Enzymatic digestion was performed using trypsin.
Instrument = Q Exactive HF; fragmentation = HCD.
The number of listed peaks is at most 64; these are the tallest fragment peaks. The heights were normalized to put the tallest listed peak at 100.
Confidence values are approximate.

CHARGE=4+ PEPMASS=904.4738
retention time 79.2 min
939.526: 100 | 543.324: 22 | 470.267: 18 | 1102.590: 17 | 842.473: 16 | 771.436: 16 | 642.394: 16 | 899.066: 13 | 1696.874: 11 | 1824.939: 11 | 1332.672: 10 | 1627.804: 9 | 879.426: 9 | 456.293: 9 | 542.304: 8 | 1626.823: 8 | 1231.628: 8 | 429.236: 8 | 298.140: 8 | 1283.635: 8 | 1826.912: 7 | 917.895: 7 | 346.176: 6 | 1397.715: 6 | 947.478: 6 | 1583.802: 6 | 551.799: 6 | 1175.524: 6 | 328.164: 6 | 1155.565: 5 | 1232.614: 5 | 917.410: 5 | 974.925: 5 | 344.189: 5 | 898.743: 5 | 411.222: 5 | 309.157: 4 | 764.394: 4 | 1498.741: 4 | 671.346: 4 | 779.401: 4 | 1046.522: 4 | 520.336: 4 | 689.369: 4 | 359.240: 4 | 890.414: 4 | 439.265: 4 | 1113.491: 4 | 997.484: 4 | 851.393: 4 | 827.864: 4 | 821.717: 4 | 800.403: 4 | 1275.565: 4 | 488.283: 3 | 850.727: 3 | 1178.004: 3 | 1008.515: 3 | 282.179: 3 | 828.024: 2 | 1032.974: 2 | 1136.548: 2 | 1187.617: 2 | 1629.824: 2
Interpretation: VVTEIFEEVAESHLIQPTFITEYPAEVSPLAR
Confidence: firm, 99%
Modified residues: none; Error: +2.9 ppm; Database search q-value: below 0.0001; Order taken from the database: V1-E4, I5-E8, V9-L14, P17-I20, L30-R32
Annotation: y3 at 359.240; y4 at 456.293; y5 at 543.324; y6 at 642.394; y7 at 771.436; y8 at 842.473; y9 at 939.526; y9^2 at 470.267; y10 at 1102.590; y10^2 at 551.799; y11 at 1231.628; y12 at 1332.672; b4 at 429.236; b8 at 947.478; b14 at 1583.802; b15 at 1696.874; b16 at 1824.939; y4-17 at 439.265; b3-18 at 282.179; b4-18 at 411.222; internal PAE at 298.140; internal PTF-18 at 328.164; internal PTF at 346.176